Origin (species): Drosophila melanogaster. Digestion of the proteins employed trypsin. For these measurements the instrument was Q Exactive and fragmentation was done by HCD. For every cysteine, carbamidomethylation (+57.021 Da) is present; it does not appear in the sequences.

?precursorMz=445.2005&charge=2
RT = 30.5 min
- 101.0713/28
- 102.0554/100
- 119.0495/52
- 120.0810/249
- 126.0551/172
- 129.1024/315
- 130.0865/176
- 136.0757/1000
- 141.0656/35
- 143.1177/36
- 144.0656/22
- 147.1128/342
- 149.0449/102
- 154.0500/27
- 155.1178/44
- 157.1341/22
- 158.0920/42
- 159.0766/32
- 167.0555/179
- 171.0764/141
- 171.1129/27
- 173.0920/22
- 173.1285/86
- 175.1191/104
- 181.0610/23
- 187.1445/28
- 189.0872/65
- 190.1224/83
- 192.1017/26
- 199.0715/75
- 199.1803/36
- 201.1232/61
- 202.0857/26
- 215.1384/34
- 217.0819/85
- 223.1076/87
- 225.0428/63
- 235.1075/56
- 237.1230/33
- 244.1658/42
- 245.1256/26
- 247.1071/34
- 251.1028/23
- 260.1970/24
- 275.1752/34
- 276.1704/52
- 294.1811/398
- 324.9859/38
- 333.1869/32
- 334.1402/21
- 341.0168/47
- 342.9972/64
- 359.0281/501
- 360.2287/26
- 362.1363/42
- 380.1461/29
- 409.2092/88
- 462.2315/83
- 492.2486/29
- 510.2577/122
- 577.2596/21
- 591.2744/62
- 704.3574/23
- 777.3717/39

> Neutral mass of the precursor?
Take the m/z, subtract 1.00728, multiply what remains by 2, and you get 888.386 Da.

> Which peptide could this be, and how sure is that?
ESYTDFK
P(correct): 0.98

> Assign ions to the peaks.
136.0757 → imm Y
294.1811 → y2+
147.1128 → y1+
129.1024 → y1-H2O+
120.0810 → imm F
130.0865 → y1-NH3+
510.2577 → y4+
102.0554 → a1+
409.2092 → y3+
223.1076 → int SY-CO
217.0819 → b2+
199.0715 → b2-H2O+
189.0872 → a2+
276.1704 → y2-H2O+
362.1363 → b3-H2O+
380.1461 → b3+
492.2486 → y4-H2O+
251.1028 → int SY
Another precursor seems to contribute: ADLEETGR, 2+, precursor 445.71. Ions: y1+ 175.1191, y3+ 333.1869, y4+ 462.2315, y5+ 591.2744, y6+ 704.3574